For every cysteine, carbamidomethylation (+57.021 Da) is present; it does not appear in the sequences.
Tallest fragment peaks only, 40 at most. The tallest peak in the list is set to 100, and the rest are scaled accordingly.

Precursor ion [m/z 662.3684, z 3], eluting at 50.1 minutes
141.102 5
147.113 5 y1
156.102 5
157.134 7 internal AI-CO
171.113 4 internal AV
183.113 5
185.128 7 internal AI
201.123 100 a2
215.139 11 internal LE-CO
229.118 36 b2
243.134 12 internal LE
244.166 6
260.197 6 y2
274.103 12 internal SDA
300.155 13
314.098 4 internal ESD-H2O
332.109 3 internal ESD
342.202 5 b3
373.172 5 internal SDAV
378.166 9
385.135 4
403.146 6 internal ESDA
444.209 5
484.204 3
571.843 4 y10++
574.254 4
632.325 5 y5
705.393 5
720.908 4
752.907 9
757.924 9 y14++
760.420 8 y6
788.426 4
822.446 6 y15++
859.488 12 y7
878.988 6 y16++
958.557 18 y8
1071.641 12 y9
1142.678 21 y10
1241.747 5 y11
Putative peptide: DILESDAVAIVVKENELK (prob. 99%)
Modified residues: none; Error: +5.3 ppm; Bonds covered: 12 of 17; Protein match: Small GTP-binding protein (Cthe_0042, A3DBF4); Protein's organism: Acetivibrio thermocellus

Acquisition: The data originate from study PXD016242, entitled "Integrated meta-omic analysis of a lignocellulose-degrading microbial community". Experimental condition: organism: SEM1b microbial consortium (Ruminiclostridium thermocellum, Coprothermobacter proteolyticus, Methanothermobacter thermautotrophicus and others); material: cells from culture; medium: spruce cellulose medium; time: 23 h. The sample was digested using trypsin. Fragmentation: HCD; instrument: Q Exactive.